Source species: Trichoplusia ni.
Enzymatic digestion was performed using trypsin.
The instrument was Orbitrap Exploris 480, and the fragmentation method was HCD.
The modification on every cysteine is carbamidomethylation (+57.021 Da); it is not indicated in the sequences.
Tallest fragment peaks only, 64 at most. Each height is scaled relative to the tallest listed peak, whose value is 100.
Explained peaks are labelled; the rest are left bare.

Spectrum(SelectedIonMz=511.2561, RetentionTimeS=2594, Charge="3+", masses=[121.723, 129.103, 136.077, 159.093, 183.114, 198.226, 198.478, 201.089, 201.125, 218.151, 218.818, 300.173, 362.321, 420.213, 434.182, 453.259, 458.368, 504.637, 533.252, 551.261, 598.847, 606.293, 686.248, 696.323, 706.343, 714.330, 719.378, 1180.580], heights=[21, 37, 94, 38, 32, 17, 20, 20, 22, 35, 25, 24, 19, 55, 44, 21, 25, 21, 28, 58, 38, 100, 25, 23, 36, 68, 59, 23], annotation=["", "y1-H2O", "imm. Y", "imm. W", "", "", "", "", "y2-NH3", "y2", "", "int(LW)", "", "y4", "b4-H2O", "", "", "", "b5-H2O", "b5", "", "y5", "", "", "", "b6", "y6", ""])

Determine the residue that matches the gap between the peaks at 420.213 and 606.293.
The match is tryptophan (W): gap 186.080, residue mass 186.079.

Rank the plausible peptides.
ENHAVYVLWSDAK
Confidence: near certain